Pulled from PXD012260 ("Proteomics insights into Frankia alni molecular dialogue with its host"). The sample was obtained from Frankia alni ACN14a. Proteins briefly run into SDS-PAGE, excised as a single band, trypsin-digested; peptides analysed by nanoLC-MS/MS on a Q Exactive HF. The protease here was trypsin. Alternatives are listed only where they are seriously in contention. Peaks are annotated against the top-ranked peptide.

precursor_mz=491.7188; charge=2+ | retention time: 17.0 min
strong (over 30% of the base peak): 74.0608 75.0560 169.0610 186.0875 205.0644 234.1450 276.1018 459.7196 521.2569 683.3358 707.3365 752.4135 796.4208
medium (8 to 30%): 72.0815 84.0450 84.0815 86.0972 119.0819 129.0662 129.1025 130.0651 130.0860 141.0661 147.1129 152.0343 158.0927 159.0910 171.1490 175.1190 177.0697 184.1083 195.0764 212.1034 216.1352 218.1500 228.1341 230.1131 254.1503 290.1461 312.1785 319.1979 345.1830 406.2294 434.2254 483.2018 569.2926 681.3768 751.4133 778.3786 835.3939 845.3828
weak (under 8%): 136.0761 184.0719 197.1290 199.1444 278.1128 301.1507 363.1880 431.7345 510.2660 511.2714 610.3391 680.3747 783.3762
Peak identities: 147.1129 [y1], 234.1450 [y2], 363.1880 [y3], 434.2254 [y4], 521.2569 [y5], 707.3365 [y6], 778.3786 [y7], 835.3939 [y8], 205.0644 [b2], 276.1018 [b3], 129.1025 [y1-18], 130.0860 [y1-17], 216.1352 [y2-18], 141.0661 [b2-64], 212.1034 [b3-64], 177.0697 [a2], 459.7196 [precursor-64^2+], 483.2018 [precursor-17^2+], 84.0450 [imm(E-18)], 84.0815 [imm(K-17)], 159.0910 [imm(W)]
Ranked matches: {"M(ox)GAWSAESK": "99%"}
Modifications: oxidation on M1 | Elemental formula: C41H63N11O15S | Calculated mass: 981.4226 Da | Error: +0.5 ppm | Bond coverage: 8 of 8 | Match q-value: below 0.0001 | Precursor neutral mass: 981.423 Da | Order not fixed by the main ion series: none
Probably mixed in: GQLNYSTAK (2+), giving 186.0875 [b2], 218.1500 [y2], 319.1979 [y3], 406.2294 [y4], 569.2926 [y5], 683.3358 [y6], 796.4208 [y7]